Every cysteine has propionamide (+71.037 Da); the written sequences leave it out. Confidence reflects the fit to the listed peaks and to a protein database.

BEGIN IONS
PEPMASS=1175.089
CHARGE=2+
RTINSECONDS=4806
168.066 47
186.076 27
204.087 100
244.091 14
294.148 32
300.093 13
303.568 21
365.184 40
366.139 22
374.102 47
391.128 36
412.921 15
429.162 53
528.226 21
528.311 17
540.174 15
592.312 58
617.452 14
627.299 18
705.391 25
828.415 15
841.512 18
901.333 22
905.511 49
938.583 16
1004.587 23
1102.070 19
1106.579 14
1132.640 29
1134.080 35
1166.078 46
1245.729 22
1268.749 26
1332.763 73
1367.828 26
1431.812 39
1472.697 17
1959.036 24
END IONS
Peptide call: QDM(ox)PSEDVVSLQVSLINLAM(ox)K
Assignment confidence: 99%
Mods: oxidation on M3 and oxidation on M20
Molecular formula: C99H169N25O36S2
Calculated mass: 2348.1603 Da
Explained intensity: 68%
Bond coverage: 12 of 20
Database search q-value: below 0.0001
Protein: Vacuolar protein sorting-associated protein 35 (VPS35, Q2HJG5)
Protein positions: 340-360
Taxon: Bos taurus
Neutral mass: 2348.163 Da
Order not fixed by the main ion series: Q1-D2, P4-V8, S14-L15, N17-L18, M20-K21
Assigned peaks:
294.148 → y2
365.184 → y3
592.312 → y5
705.391 → y6
905.511 → y8
1004.587 → y9
1132.640 → y10
1245.729 → y11
1332.763 → y12
1431.812 → y13
1959.036 → y18
244.091 → b2
391.128 → b3
528.311 → y5-CH4SO
841.512 → y8-CH4SO
1268.749 → y12-CH4SO
1367.828 → y13-CH4SO
1102.070 → y20-H2O^2
374.102 → b3-NH3
901.333 → b8-NH3
1166.078 → prec-H2O^2
429.162 → internal-PSED
528.226 → internal-PSEDV
627.299 → internal-PSEDVV

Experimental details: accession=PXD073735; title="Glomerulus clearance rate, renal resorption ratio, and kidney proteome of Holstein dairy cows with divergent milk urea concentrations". Sample organism: Bos taurus. Experimental condition: strain: German Holstein; material: kidney cortex and medulla; medium: total mixed ration, 15% crude protein. The protease here was trypsin. What were the spectra measured on? Q Exactive HF.